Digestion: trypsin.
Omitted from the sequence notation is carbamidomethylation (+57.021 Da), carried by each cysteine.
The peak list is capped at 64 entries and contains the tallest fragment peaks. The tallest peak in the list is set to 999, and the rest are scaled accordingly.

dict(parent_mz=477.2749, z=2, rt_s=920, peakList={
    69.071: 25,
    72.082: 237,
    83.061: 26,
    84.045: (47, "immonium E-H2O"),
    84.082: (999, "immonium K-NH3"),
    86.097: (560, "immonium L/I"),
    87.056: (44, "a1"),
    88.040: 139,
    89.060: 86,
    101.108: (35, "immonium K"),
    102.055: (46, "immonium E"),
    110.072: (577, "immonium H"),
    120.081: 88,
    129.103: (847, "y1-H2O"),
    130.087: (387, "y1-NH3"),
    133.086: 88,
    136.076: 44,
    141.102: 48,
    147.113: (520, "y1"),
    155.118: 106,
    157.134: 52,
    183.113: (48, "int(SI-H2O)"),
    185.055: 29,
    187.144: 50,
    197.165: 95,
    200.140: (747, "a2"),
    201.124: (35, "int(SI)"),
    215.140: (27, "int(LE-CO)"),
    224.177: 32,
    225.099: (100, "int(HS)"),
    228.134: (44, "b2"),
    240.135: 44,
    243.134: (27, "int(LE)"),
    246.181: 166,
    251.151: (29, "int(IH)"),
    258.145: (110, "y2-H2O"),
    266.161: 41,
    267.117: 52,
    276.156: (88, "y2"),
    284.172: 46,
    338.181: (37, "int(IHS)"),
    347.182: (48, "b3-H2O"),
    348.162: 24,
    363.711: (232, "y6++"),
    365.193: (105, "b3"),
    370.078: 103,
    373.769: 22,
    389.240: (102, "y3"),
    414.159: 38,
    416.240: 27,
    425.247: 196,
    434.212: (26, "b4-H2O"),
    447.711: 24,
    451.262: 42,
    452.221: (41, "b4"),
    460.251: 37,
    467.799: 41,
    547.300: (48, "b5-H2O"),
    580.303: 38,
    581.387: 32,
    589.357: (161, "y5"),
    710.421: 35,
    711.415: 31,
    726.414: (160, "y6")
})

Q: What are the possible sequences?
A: NIHSILEK
Match confidence: 99%

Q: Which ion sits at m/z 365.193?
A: m/z 365.193 is due to b3, that is, the first 3 residues (NIH), charge 1+.